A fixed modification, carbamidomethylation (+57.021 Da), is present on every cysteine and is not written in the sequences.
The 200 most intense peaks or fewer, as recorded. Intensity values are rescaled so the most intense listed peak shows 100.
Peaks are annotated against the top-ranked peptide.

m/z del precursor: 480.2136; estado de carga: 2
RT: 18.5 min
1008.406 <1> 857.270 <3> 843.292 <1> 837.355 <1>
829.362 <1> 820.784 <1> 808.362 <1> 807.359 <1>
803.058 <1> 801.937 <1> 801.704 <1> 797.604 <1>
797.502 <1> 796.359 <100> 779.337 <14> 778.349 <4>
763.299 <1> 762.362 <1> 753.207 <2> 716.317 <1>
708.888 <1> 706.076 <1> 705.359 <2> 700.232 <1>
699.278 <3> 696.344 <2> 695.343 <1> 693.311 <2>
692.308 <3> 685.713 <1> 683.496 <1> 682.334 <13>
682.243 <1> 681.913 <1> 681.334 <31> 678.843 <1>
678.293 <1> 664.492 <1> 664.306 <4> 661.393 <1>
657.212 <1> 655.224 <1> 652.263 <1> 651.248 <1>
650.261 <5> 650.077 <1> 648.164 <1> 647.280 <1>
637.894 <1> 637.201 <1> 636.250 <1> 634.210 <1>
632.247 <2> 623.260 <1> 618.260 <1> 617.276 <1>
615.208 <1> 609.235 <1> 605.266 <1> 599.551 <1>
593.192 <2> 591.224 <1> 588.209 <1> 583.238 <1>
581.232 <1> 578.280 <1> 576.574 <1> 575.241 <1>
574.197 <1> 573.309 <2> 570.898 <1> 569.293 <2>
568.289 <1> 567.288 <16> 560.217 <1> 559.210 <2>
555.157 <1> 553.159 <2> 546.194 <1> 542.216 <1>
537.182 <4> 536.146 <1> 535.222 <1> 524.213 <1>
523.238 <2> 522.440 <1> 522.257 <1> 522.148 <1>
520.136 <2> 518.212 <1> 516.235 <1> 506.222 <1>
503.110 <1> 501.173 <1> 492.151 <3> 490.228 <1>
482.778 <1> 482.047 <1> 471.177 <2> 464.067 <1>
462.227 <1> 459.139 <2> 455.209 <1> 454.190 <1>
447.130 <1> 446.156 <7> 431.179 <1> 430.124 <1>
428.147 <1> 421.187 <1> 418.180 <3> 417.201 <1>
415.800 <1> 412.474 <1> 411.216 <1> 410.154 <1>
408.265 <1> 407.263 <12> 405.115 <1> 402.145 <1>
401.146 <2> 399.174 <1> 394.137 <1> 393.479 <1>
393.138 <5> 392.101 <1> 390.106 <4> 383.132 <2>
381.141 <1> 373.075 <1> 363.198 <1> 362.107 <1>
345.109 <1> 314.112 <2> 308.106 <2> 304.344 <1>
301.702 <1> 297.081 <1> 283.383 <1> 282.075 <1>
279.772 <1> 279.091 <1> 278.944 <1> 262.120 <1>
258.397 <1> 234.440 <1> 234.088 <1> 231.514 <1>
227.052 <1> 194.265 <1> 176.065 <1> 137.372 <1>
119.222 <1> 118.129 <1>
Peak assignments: y3 +FLK (407.263), y4 +C (567.288), y5 +N (681.334), y6 +D (796.359), b3 +YDN (393.138), b5 +CF (700.232), y5-NH3 (664.306), y6-H2O (778.349), y6-NH3 (779.337), b4-NH3 (536.146), internal-CF (308.106), internal-DNC (390.106), internal-CFL (421.187), y3+i (408.265), y4+i (568.289), y5+i (682.334)
Shortlist:
1. YDNCFLK 0.99
PTMs: only the fixed ones | Molecular formula: C43H62N10O13S | Matched intensity: 60% | Species: Periconia digitata | Order not fixed by the main ion series: L6-K7

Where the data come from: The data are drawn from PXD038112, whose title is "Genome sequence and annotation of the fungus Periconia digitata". Taxonomy: Periconia digitata. enzyme=trypsin. Run on timsTOF Pro.